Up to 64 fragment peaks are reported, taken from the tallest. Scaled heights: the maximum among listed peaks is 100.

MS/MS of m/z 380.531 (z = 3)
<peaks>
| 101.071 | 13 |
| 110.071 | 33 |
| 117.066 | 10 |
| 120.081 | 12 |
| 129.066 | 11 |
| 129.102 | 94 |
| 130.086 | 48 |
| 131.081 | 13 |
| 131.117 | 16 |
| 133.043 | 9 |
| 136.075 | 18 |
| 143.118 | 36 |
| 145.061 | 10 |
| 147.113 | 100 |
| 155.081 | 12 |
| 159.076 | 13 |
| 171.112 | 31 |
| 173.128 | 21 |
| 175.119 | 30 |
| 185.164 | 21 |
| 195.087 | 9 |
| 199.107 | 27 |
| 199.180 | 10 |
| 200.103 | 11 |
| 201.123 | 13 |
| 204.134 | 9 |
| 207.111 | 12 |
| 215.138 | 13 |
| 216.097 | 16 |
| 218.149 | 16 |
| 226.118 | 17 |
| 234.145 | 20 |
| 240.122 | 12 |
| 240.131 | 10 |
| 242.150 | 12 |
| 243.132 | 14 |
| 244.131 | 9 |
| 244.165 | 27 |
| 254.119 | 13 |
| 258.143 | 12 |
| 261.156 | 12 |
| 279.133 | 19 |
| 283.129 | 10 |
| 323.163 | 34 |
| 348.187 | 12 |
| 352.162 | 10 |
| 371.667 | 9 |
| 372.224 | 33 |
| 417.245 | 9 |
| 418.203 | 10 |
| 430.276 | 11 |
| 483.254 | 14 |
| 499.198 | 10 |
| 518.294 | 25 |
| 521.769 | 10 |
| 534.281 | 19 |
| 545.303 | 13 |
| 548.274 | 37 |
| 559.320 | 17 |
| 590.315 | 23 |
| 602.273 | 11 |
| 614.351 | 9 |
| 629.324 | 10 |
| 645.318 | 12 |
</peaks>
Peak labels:
y1 +K	147.113
y2 +G	204.134
y4 +GS	348.187
y12^2+	521.769
b2 +PG	155.081
b6^2+	254.119
y1-H2O	129.102
y1-NH3	130.086
b5-H2O	352.162
int. GGT	216.097
int. SVG-H2O	226.118
int. SVG	244.131
Imm-H	110.071
Interpretation: PGGGTHVSVGSGK
Assignment confidence: 0.99
Modifications: none
Bond coverage: 6 of 12
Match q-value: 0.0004
Measured neutral mass: 1138.571 Da
Residues whose order the peaks leave open: G3-H6, V7-V9, G10-S11

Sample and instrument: The sample under study is from Arabidopsis thaliana. Proteins were proteolysed with trypsin. Spectra were acquired by HCD fragmentation; the instrument was LTQ.